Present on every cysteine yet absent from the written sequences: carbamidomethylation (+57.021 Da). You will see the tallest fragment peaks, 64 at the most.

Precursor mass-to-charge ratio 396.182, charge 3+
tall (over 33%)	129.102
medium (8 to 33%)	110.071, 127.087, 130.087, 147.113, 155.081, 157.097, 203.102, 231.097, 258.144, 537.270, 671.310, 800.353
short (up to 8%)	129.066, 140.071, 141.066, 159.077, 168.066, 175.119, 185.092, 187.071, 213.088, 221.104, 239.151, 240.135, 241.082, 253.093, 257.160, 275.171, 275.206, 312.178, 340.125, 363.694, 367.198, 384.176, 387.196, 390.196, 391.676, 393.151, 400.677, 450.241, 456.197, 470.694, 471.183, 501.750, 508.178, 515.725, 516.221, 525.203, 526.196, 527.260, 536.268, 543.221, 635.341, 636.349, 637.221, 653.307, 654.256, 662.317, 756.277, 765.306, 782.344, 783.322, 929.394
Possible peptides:
#1 GVTEEGSHDQK (confidence 0.99)
Modified residues: none; Theoretical neutral mass: 1185.5262 Da; Cleavages seen: 8 of 10; Protein: Mediator of DNA damage checkpoint protein 1 (Mdc1, Q5PSV9); Species: Mus musculus; Order taken from the database: G1-V2, G6-S7
Assignments:
- 147.11: y(1)
- 275.17: y(2)
- 390.20: y(3)
- 527.26: y(4)
- 671.31: y(6)
- 800.35: y(7)
- 400.68: y(7)++
- 929.39: y(8)
- 515.73: y(9)++
- 157.10: b(2)
- 258.14: b(3)
- 130.09: y(1)-NH3
- 257.16: y(2)-H2O
- 782.34: y(7)-H2O
- 783.32: y(7)-NH3
- 391.68: y(7)-H2O++
- 456.20: y(8)-H2O++
- 240.14: b(3)-H2O
- 129.10: a(2)
- 159.08: internal EG-CO
- 187.07: internal EG
- 203.10: internal TE-CO
- 213.09: internal TE-H2O
- 231.10: internal TE
- 253.09: internal HD
- 340.13: internal SHD
- 110.07: imm. H

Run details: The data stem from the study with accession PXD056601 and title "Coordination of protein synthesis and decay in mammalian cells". The sample material stems from Mus musculus. Digestion protease: trypsin. The spectra come from Orbitrap Exploris 480, and fragmentation was by HCD.